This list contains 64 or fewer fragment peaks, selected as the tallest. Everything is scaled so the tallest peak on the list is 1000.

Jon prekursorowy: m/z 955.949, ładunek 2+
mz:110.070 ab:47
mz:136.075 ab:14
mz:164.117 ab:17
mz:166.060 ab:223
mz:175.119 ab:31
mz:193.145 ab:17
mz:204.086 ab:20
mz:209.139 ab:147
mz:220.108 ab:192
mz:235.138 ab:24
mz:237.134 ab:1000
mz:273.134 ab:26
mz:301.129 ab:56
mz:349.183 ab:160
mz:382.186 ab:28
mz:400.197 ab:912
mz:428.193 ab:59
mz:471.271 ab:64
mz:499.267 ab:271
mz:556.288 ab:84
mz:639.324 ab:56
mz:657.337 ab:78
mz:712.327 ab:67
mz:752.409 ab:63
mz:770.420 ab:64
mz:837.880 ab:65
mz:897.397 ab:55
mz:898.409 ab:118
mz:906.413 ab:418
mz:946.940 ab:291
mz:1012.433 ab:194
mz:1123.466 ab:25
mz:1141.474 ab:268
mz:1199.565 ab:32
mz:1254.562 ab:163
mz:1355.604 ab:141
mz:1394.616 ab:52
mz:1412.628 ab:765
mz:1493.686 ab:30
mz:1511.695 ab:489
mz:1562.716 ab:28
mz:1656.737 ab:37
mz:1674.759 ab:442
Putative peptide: VHYVGTLENGETFDSSR - almost certain, 99%
Modifications: none
Chemical formula: C82H123N23O30
Calculated mass: 1909.8806 Da
Bond coverage: 11 of 16
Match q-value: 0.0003
From protein: peptidylprolyl isomerase (HPBE_LOCUS21151, A0A3P8FXN5)
Position in protein: 39-55
Measured neutral mass: 1909.883 Da
Peaks accounted for: y1 (175.12) | y3 (349.18) | y6 (712.33) | y9 (1012.43) | y10 (1141.47) | y11 (1254.56) | y12 (1355.60) | y13 (1412.63) | y14 (1511.70) | y15 (1674.76) | y15(2+) (837.88) | y16(2+) (906.41) | b2 (237.13) | b3 (400.20) | b4 (499.27) | b5 (556.29) | b6 (657.34) | b7 (770.42) | b11 (1199.57) | b14 (1562.72) | y10-18 (1123.47) | y13-18 (1394.62) | y14-18 (1493.69) | y15-18 (1656.74) | b3-18 (382.19) | b6-18 (639.32) | b7-18 (752.41) | a2 (209.14) | a4 (471.27) | precursor-18(2+) (946.94) | internal HY-28 (273.13) | internal HY (301.13) | imm H (110.07) | imm Y (136.08)

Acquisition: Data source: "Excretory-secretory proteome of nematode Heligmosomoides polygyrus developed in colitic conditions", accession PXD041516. This one is from Heligmosomoides polygyrus bakeri. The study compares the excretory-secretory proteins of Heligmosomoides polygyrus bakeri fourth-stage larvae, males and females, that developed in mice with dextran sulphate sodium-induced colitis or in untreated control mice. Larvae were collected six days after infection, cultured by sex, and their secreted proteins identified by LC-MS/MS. Conditions of this sample: material: excretory-secretory products; time: L4 stage (6 days post infection). enzyme=trypsin. For these measurements the instrument was LTQ Orbitrap Elite.